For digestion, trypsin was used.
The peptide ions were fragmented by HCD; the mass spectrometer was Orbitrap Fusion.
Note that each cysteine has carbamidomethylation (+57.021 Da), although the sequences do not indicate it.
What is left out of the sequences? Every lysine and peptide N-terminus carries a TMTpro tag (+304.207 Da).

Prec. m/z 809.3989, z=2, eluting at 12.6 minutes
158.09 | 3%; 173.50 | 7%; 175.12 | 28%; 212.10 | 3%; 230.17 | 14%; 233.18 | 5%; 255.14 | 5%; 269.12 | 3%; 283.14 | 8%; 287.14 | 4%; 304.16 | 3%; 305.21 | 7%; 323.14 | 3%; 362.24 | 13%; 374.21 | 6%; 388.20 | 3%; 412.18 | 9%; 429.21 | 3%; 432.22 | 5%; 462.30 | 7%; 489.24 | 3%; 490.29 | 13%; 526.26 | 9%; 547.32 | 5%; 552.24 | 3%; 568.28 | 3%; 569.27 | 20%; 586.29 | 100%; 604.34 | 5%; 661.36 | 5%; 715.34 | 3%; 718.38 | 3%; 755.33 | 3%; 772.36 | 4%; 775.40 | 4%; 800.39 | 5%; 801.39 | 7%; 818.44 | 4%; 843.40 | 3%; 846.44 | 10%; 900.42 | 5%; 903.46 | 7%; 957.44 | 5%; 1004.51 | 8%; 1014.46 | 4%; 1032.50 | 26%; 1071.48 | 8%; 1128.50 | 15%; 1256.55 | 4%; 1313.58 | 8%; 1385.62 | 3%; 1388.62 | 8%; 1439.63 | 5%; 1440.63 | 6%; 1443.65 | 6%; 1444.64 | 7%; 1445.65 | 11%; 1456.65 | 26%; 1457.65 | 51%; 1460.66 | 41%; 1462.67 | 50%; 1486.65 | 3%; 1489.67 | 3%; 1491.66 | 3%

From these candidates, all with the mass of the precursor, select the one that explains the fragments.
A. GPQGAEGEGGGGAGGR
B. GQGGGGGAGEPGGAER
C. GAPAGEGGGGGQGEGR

GQGGGGGAGEPGGAER, option B. Totals of matched b and y ions: 3 for A, 24 for B and 3 for C.

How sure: confident, 99%
Fragment matches: 158.09 is y1-NH3, 175.12 is y1, 212.10 is int(PGG), 283.14 is int(PGGA), 287.14 is y2-NH3, 304.16 is y2, 305.21 is intact tag, 362.24 is b1, 412.18 is int(PGGAE), 432.22 is y4, 462.30 is a2, 489.24 is y5, 490.29 is b2, 547.32 is b3, 568.28 is y6-H2O, 569.27 is y6-NH3, 586.29 is y6, 604.34 is b4, 661.36 is b5, 715.34 is y7, 718.38 is b6, 755.33 is y8-NH3, 772.36 is y8, 775.40 is b7, 800.39 is prec-H2O²⁺, 818.44 is a8, 843.40 is y9, 846.44 is b8, 900.42 is y10, 903.46 is b9, 957.44 is y11, 1004.51 is a10, 1014.46 is y12, 1032.50 is b10, 1071.48 is y13, 1128.50 is y14, 1256.55 is y15